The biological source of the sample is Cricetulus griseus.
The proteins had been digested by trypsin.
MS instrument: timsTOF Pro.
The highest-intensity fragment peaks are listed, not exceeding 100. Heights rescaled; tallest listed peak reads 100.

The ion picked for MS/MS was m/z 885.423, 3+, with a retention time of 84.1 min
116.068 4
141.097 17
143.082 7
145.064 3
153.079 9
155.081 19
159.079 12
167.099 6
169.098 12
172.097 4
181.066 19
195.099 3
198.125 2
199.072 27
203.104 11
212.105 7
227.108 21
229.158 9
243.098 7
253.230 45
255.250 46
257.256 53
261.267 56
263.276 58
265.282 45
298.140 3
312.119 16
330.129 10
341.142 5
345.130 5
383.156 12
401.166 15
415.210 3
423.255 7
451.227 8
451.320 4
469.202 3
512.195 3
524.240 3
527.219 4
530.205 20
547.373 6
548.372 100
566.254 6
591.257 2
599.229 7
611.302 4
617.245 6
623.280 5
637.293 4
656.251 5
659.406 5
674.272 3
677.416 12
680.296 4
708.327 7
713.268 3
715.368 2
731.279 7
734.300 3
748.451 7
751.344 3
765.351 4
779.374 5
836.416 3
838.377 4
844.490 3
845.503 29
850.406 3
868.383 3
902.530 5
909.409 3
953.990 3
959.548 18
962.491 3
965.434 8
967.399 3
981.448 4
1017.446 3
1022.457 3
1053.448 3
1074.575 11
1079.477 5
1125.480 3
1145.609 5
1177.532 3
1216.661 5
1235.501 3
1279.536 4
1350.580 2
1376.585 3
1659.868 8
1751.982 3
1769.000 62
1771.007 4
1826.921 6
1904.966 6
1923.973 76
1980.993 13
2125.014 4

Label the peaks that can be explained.
451.320 (y1+) | 548.372 (y2+) | 677.416 (y3+) | 748.451 (y4+) | 845.503 (y5+) | 423.255 (y5++) | 902.530 (y6+) | 959.548 (y7+) | 1074.575 (y8+) | 1145.609 (y9+) | 1216.661 (y10+) | 1826.921 (y17+) | 1923.973 (y18+) | 962.491 (y18++) | 1980.993 (y19+) | 243.098 (b2+) | 330.129 (b3+) | 401.166 (b4+) | 530.205 (b5+) | 617.245 (b6+) | 731.279 (b8+) | 1053.448 (b12+) | 659.406 (y3-H2O+) | 312.119 (b3-H2O+) | 383.156 (b4-H2O+) | 512.195 (b5-H2O+) | 599.229 (b6-H2O+) | 656.251 (b7-H2O+) | 713.268 (b8-H2O+) | 212.105 (internal GGP) | 298.140 (internal PAE) | 451.227 (internal PPGAQ) | 469.202 (internal PGAQD) | 566.254 (internal PPGAQD)

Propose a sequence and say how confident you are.
(ac)-AESAESGGPPGAQDAAAADGGPAEPK(tmtpro)
Reliability: secure, 99%

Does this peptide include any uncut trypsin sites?
It has none.

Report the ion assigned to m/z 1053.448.
That's b12+ at m/z 1053.448, in other words the first 12 residues (AESAESGGPPGA), charge 1+.